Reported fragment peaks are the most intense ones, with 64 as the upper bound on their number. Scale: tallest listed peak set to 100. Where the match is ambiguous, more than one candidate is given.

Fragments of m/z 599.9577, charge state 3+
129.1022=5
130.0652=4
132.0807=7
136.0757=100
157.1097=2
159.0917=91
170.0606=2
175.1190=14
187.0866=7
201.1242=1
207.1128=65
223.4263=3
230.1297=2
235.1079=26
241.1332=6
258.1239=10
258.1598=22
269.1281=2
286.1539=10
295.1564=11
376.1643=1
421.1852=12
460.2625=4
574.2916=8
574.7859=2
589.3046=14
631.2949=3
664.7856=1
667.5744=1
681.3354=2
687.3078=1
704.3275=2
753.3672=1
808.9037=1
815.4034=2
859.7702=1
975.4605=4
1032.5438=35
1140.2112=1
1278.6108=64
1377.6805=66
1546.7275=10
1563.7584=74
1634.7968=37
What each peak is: 136.08 is immonium Y, 157.11 is y1-H2O, 159.09 is immonium W, 175.12 is y1, 201.12 is internal SI, 207.11 is a2, 230.13 is internal AW-CO, 235.11 is b2, 258.12 is internal AW, 286.15 is y2-H2O, 295.16 is y4++, 421.19 is b3, 460.26 is y3, 574.29 is y9++, 589.30 is y4, 631.29 is y10-NH3++, 687.31 is y5-NH3, 704.33 is y5, 808.90 is y13-H2O++, 815.40 is y6-NH3, 1032.54 is y8, 1278.61 is y10, 1377.68 is y11, 1546.73 is y12-NH3, 1563.76 is y12, 1634.80 is y13
Rank 1: YAWVMDSIKDERER 0.99
Modifications: none
Molecular formula: C78H120N22O25S
Calculated monoisotopic mass: 1796.8516 Da
Backbone bonds with an ion: 10 of 13
Protein match: Elongation factor 1-alpha (ef1a, A0A060HQ54)
Location: 58-71
Precursor neutral mass: 1796.851 Da

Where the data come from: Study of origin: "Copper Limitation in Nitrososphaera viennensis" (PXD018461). organism=Nitrososphaera viennensis EN76. The sample: strain: EN76; material: cells; treatment: copper limitation (TETA chelator); time: 13 days; extract: TRIzol protein extract. Proteins were proteolysed with trypsin. MS/MS acquired on Q Exactive Plus. The peak lists were processed by MaxQuant, which moves fragments of known charge to their 1+ m/z.